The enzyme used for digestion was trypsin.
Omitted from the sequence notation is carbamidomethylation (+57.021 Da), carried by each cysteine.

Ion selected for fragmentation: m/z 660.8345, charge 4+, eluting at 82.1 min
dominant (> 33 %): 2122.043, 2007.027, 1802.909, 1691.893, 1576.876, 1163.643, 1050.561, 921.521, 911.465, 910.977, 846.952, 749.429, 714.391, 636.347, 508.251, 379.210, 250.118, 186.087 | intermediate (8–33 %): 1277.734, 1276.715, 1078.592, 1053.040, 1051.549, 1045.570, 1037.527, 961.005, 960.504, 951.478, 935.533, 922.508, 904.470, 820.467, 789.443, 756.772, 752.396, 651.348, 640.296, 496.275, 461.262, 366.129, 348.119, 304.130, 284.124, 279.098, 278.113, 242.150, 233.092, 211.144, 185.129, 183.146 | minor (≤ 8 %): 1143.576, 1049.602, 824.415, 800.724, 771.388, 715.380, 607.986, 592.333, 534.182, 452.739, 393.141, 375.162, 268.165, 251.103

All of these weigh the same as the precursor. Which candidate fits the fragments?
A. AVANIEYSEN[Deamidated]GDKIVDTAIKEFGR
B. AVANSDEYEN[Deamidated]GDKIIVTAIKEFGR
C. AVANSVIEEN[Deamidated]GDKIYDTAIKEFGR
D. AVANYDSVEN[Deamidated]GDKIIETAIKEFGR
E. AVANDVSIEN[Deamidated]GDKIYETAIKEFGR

D: AVANYDSVEN[Deamidated]GDKIIETAIKEFGR.

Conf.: 85%
Annotation: 2122.043 y19, 1691.893 y15, 2007.027 y18, 636.347 y5, 1576.876 y14, 1163.643 y10, 1802.909 y16-H2O, 1050.561 y9, 186.087 internal AN, 508.251 y4, 910.977 y16^2, 749.429 y6, 921.521 y8, 250.118 internal NY-CO, 379.210 y3, 1276.715 y11, 461.262 y8^2, 278.113 internal NY, 279.098 internal YD, 820.467 y7, 1053.040 y19-NH3^2, 242.150 b3, 348.119 internal YDS-H2O, 960.504 y17^2, 185.129 internal AI, 366.129 internal YDS, 393.141 internal NYD, 251.103 internal YD-CO